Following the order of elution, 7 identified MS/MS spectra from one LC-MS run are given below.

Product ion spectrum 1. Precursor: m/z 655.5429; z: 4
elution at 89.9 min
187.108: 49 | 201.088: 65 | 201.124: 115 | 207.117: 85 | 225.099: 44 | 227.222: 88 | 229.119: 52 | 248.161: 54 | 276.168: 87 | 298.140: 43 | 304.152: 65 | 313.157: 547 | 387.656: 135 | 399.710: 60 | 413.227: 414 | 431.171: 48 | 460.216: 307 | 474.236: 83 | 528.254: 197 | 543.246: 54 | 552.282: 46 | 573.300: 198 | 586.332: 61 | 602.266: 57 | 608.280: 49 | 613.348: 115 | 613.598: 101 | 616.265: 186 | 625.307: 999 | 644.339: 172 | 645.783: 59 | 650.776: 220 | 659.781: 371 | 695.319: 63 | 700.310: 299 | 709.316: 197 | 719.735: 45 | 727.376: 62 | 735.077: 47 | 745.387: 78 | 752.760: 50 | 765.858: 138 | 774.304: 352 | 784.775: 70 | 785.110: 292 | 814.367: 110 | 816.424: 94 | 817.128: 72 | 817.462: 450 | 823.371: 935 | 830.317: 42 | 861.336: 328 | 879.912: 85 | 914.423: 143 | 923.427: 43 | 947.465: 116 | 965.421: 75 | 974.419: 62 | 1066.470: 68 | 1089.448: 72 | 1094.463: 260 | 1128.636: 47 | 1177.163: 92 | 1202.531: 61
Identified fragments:
m/z 276.17: y2+
m/z 413.23: y3+
m/z 207.12: y3++
m/z 528.25: y4+
m/z 625.31: y5+
m/z 313.16: y5++
m/z 774.30: y6+
m/z 387.66: y6++
m/z 861.34: y7+
m/z 431.17: y7++
m/z 974.42: y8+
m/z 1089.45: y9+
m/z 1202.53: y10+
m/z 460.22: b4+
m/z 573.30: b5+
m/z 644.34: b6+
m/z 745.39: b7+
m/z 816.42: b8+
m/z 965.42: b9+
m/z 1094.46: b10+
m/z 616.27: b11++
m/z 659.78: b12++
m/z 709.32: b13++
m/z 765.86: b14++
m/z 823.37: b15++
m/z 879.91: b16++
m/z 923.43: b17++
m/z 608.28: y5-NH3+
m/z 304.15: y5-H2O++
m/z 727.38: b7-H2O+
m/z 399.71: b8-H2O++
m/z 650.78: b12-H2O++
m/z 700.31: b13-H2O++
m/z 814.37: b15-H2O++
m/z 914.42: b17-H2O++
m/z 1066.47: a10+
m/z 187.11: int. SV
m/z 201.12: int. LS
m/z 225.10: int. HS
m/z 229.12: int. DI
Suggested sequence: RSTDIATAC[+45.9877]EHSVLDLSC[+45.9877]PDHTR
Reliability: 0.90
Alternative assignments: -

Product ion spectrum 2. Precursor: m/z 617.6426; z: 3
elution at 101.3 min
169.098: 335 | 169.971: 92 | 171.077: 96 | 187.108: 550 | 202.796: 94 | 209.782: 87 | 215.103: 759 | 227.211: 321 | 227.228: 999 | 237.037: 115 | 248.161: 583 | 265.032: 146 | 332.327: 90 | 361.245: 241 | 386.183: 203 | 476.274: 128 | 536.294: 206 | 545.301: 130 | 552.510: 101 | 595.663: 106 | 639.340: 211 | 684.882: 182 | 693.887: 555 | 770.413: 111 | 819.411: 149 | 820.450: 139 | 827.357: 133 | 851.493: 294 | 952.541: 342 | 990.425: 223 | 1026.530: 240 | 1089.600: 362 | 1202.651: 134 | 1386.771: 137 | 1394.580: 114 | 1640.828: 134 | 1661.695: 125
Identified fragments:
m/z 248.16: y2+
m/z 361.25: y3+
m/z 476.27: y4+
m/z 639.34: y5+
m/z 851.49: y7+
m/z 952.54: y8+
m/z 1089.60: y9+
m/z 545.30: y9++
m/z 1386.77: y12+
m/z 693.89: y12++
m/z 215.10: b2+
m/z 536.29: y9-H2O++
m/z 684.88: y12-H2O++
m/z 187.11: a2+
m/z 237.04: int. DC[+45.9877]-CO
m/z 265.03: int. DC[+45.9877]
Suggested sequence: VDC[+45.9877]TPSLHTLVYDITK
Reliability: 0.90
Alternative assignments: -

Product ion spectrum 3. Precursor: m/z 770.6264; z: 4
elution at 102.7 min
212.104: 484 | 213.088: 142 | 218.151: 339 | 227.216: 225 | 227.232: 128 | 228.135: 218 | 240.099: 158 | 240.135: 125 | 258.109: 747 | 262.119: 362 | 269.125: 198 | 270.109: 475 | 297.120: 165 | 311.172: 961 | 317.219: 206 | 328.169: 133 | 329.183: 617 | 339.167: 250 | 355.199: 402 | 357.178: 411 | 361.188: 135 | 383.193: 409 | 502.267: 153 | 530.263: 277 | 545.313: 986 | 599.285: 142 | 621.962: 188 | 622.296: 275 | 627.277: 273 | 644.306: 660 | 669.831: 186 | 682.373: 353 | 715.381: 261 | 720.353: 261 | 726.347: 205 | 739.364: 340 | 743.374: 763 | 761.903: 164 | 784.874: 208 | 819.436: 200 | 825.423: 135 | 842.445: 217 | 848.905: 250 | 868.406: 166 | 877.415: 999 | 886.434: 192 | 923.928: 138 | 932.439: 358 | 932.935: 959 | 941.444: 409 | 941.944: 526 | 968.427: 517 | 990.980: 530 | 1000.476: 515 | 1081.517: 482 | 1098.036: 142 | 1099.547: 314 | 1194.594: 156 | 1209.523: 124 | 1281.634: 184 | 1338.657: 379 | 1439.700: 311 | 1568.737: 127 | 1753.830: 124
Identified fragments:
m/z 218.15: y2+
m/z 317.22: y3+
m/z 545.31: y5+
m/z 682.37: y6+
m/z 819.44: y7+
m/z 968.43: y8+
m/z 1081.52: y9+
m/z 1194.59: y10+
m/z 1281.63: y11+
m/z 1338.66: y12+
m/z 669.83: y12++
m/z 1439.70: y13+
m/z 720.35: y13++
m/z 1568.74: y14+
m/z 784.87: y14++
m/z 848.91: y16++
m/z 1753.83: y17+
m/z 877.42: y17++
m/z 941.44: y18++
m/z 990.98: y19++
m/z 258.11: b3+
m/z 357.18: b4+
m/z 739.36: b8+
m/z 886.43: b9+
m/z 1000.48: b10+
m/z 1099.55: b11+
m/z 932.44: y18-H2O++
m/z 932.94: y18-NH3++
m/z 240.10: b3-H2O+
m/z 339.17: b4-H2O+
m/z 329.18: a4+
m/z 213.09: int. PD
m/z 228.14: int. VQ
m/z 262.12: int. FN
m/z 270.11: int. PDG
m/z 328.17: int. PMV
m/z 361.19: int. FNV
m/z 383.19: int. PDGL
m/z 530.26: int. PDGLF
m/z 644.31: int. PDGLFN
m/z 941.94: y18++ isotope
Suggested sequence: EAGVPDGLFNVVQGGAETGSLLC[+45.9877]HHPMVAK
Reliability: 0.90
Alternative assignments: -

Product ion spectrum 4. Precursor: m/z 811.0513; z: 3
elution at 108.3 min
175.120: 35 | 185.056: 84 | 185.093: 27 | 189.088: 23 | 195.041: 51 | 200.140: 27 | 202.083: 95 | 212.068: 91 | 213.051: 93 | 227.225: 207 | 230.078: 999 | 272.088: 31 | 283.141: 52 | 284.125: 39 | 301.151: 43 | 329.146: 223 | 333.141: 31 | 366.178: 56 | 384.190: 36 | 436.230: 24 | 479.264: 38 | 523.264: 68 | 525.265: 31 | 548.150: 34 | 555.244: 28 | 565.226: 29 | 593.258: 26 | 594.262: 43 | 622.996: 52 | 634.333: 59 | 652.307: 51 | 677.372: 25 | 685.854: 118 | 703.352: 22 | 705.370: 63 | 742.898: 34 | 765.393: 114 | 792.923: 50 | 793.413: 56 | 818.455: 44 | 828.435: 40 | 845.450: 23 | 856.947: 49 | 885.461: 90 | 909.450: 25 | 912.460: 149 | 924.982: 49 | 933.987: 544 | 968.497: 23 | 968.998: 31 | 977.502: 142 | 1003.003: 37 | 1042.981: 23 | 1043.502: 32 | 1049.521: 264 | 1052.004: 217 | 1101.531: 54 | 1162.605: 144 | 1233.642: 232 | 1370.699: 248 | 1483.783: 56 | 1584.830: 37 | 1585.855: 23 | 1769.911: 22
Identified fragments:
m/z 175.12: y1+
m/z 436.23: y4+
m/z 523.26: y5+
m/z 652.31: y6+
m/z 765.39: y7+
m/z 912.46: y8+
m/z 1049.52: y9+
m/z 525.27: y9++
m/z 1162.61: y10+
m/z 1233.64: y11+
m/z 1370.70: y12+
m/z 685.85: y12++
m/z 1483.78: y13+
m/z 1584.83: y14+
m/z 792.92: y14++
m/z 828.44: y15++
m/z 856.95: y16++
m/z 1769.91: y17+
m/z 885.46: y17++
m/z 933.99: y18++
m/z 977.50: y19++
m/z 1052.00: y20++
m/z 1101.53: y21++
m/z 230.08: b2+
m/z 329.15: b3+
m/z 924.98: y18-H2O++
m/z 968.50: y19-H2O++
m/z 969.00: y19-NH3++
m/z 212.07: b2-H2O+
m/z 213.05: b2-NH3+
m/z 548.15: b5-NH3+
m/z 202.08: a2+
m/z 301.15: a3+
m/z 185.09: int. SP
m/z 283.14: int. PGGA
m/z 384.19: int. PGGAT
Suggested sequence: DNVC[+45.9877]SPGGATIHALHFLESGGFR
Reliability: 0.90
Alternative assignments: -

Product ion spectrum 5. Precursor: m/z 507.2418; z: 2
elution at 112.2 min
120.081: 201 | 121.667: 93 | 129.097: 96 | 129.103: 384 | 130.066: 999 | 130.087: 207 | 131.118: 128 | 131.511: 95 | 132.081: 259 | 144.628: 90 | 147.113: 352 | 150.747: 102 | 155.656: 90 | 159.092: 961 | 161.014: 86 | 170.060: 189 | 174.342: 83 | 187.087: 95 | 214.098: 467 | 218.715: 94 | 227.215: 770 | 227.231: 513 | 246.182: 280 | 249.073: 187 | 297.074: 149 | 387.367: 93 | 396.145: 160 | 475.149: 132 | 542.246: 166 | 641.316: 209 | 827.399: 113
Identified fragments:
m/z 147.11: y1+
m/z 246.18: y2+
m/z 542.25: y4+
m/z 641.32: y5+
m/z 827.40: y6+
m/z 129.10: y1-H2O+
m/z 130.09: y1-NH3+
m/z 396.15: int. VC[+45.9877]F
m/z 120.08: immonium F
m/z 159.09: immonium W
Suggested sequence: WWVC[+45.9877]FVK
Reliability: 0.90
Alternative assignments: -

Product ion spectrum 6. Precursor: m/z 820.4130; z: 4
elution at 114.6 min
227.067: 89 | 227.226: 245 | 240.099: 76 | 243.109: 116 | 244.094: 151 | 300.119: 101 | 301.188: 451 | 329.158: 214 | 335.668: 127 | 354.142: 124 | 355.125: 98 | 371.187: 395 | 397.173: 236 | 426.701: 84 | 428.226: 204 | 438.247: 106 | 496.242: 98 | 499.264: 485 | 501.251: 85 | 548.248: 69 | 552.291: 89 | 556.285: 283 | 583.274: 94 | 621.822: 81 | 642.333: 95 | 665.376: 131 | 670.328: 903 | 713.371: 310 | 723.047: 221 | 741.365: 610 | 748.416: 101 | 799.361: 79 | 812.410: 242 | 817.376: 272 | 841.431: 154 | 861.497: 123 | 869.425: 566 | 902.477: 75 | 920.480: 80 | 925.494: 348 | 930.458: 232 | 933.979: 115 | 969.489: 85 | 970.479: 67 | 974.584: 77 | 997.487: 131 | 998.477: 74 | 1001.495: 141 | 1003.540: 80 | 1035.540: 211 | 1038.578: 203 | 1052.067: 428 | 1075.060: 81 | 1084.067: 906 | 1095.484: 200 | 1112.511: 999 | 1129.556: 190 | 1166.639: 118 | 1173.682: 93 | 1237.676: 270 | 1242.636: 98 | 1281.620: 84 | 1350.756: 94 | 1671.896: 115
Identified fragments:
m/z 301.19: y3+
m/z 438.25: y4+
m/z 552.29: y5+
m/z 665.38: y6+
m/z 812.41: y7+
m/z 925.49: y8+
m/z 1038.58: y9+
m/z 1166.64: y10+
m/z 1237.68: y11+
m/z 1350.76: y12+
m/z 1671.90: y15+
m/z 1035.54: y19++
m/z 1084.07: y20++
m/z 723.05: y20+++
m/z 329.16: b3+
m/z 428.23: b4+
m/z 499.26: b5+
m/z 556.29: b6+
m/z 670.33: b7+
m/z 335.67: b7++
m/z 741.37: b8+
m/z 371.19: b8++
m/z 869.43: b9+
m/z 997.49: b10+
m/z 1112.51: b11+
m/z 748.42: y7-CH4SO+
m/z 861.50: y8-CH4SO+
m/z 974.58: y9-CH4SO+
m/z 1173.68: y11-CH4SO+
m/z 1003.54: y19-CH4SO++
m/z 1052.07: y20-CH4SO++
m/z 1075.06: y20-H2O++
m/z 426.70: b9-NH3++
m/z 1095.48: b11-NH3+
m/z 548.25: b11-NH3++
m/z 642.33: a7+
m/z 713.37: a8+
m/z 841.43: a9+
m/z 969.49: a10+
m/z 243.11: int. AGN
m/z 244.09: int. QD
m/z 300.12: int. PSD
m/z 397.17: int. DPPS
m/z 496.24: int. PPSDV
m/z 583.27: int. PPSDVS
Suggested sequence: RGDVAGNAQQDPPSDVSSFIAQIIM[Oxidation]LNHPGK
Reliability: 0.99
Alternative assignments: -
Explained intensity: 83%; Residues the ladder does not order: R1-D3, P13-V16, S17-F19, P29-K31

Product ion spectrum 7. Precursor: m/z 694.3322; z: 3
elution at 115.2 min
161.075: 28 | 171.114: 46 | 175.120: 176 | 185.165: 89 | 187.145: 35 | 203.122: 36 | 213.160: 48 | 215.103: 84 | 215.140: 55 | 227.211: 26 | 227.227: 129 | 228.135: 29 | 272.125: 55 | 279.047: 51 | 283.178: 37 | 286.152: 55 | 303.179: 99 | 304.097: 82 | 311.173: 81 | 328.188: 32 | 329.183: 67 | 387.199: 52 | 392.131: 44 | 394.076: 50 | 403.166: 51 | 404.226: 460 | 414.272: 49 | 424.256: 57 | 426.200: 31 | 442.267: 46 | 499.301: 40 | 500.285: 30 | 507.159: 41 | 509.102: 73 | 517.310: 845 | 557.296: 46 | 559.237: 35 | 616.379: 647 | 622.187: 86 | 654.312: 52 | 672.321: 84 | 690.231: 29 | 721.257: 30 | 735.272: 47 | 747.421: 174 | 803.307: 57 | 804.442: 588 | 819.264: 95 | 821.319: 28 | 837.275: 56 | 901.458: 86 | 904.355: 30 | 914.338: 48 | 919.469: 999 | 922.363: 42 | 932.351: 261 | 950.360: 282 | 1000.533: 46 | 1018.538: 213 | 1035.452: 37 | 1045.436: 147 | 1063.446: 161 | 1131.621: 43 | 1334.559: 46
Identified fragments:
m/z 175.12: y1+
m/z 303.18: y2+
m/z 404.23: y3+
m/z 517.31: y4+
m/z 616.38: y5+
m/z 747.42: y6+
m/z 804.44: y7+
m/z 919.47: y8+
m/z 1018.54: y9+
m/z 1131.62: y10+
m/z 171.11: b2+
m/z 228.14: b3+
m/z 329.18: b4+
m/z 442.27: b5+
m/z 557.30: b6+
m/z 672.32: b7+
m/z 821.32: b8+
m/z 950.36: b9+
m/z 1063.45: b10+
m/z 1334.56: b13+
m/z 286.15: y2-NH3+
m/z 387.20: y3-NH3+
m/z 499.30: y4-H2O+
m/z 500.29: y4-NH3+
m/z 901.46: y8-H2O+
m/z 1000.53: y9-H2O+
m/z 311.17: b4-H2O+
m/z 424.26: b5-H2O+
m/z 654.31: b7-H2O+
m/z 803.31: b8-H2O+
m/z 932.35: b9-H2O+
m/z 1045.44: b10-H2O+
m/z 414.27: a5+
m/z 922.36: a9+
m/z 1035.45: a10+
m/z 185.17: int. LV-CO
m/z 187.15: int. TI-CO
m/z 213.16: int. LV
m/z 215.10: int. VD
m/z 215.14: int. TI
m/z 272.13: int. VDG
m/z 279.05: int. C[+45.9877]E
m/z 304.10: int. DGM
m/z 328.19: int. LVD
m/z 392.13: int. C[+45.9877]EL
m/z 394.08: int. DC[+45.9877]E
m/z 403.17: int. VDGM
m/z 507.16: int. DC[+45.9877]EL
m/z 509.10: int. DDC[+45.9877]E
Suggested sequence: LGGTIDDC[+45.9877]ELVDGMVLTQR
Reliability: 0.90
Alternative assignments: -

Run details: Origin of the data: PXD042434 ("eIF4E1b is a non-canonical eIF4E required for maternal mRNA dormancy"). This sample is of Danio rerio origin. The study asks how the germline-specific cap-binding protein eIF4E1b stores and represses maternal mRNAs in zebrafish. Interaction partners were identified by anti-GFP immunoprecipitation with mass spectrometry from oocytes and embryos expressing GFP-tagged eIF4E1b or eIF4E1c, with wild-type lysates as bead controls. TMT proteomics of embryo stages and proteomics of mutant gonads were also performed. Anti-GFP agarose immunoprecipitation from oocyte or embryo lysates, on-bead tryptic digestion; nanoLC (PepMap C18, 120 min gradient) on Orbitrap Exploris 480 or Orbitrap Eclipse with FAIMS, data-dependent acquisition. Digestion of the proteins employed trypsin. Fragmented by HCD.